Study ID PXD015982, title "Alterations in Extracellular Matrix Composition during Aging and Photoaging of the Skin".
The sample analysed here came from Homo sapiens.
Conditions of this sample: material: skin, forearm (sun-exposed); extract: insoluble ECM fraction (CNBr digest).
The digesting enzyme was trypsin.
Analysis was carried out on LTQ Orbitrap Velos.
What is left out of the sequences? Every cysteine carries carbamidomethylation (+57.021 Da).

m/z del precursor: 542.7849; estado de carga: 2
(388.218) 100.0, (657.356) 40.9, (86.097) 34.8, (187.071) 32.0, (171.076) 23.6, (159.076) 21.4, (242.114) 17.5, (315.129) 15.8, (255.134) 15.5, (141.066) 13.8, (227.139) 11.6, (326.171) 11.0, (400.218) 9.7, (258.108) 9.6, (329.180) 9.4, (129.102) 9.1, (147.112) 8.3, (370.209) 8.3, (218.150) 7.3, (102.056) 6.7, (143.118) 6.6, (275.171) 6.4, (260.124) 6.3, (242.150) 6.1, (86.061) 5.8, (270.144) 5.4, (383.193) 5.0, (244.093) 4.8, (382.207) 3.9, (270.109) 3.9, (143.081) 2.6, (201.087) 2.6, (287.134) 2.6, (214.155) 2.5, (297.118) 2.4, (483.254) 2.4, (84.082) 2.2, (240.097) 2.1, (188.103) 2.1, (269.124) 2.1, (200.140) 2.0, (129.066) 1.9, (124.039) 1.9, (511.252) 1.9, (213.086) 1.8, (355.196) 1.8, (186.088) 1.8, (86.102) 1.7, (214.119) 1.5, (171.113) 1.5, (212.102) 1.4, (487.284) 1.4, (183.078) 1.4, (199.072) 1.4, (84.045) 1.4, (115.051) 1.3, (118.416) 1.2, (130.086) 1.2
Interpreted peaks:
| m/z | ion |
|---|---|
| 147.112 | y1 |
| 218.150 | y2 |
| 275.171 | y3 |
| 388.218 | y4 |
| 487.284 | y5 |
| 657.356 | y7 |
| 329.180 | y7++ |
| 187.071 | b2 |
| 258.108 | b3 |
| 315.129 | b4 |
| 129.102 | y1-H2O |
| 130.086 | y1-NH3 |
| 200.140 | y2-H2O |
| 370.209 | y4-H2O |
| 240.097 | b3-H2O |
| 297.118 | b4-H2O |
| 159.076 | a2 |
| 287.134 | a4 |
| 129.066 | int(AG) |
| 143.081 | int(P(+15.99)G-CO) |
| 143.118 | int(GI-CO) |
| 171.076 | int(P(+15.99)G) |
| 171.113 | int(GI) |
| 183.078 | int(EA-H2O) |
| 201.087 | int(EA) |
| 227.139 | int(IP(+15.99)) |
| 242.114 | int(P(+15.99)GA) |
| 242.150 | int(AGI) |
| 270.144 | int(P(+15.99)GV) |
| 355.196 | int(AGIP(+15.99)) |
| 383.193 | int(P(+15.99)GVP(+15.99)) |
| 511.252 | int(P(+15.99)GVP(+15.99)GA) |
| 84.045 | imm(E-H2O) |
| 84.082 | imm(K-NH3) |
| 86.097 | imm(L/I) |
| 102.056 | imm(E) |
Peptide candidates:
1. GEAGIP(+15.99)GVP(+15.99)GAK | 0.75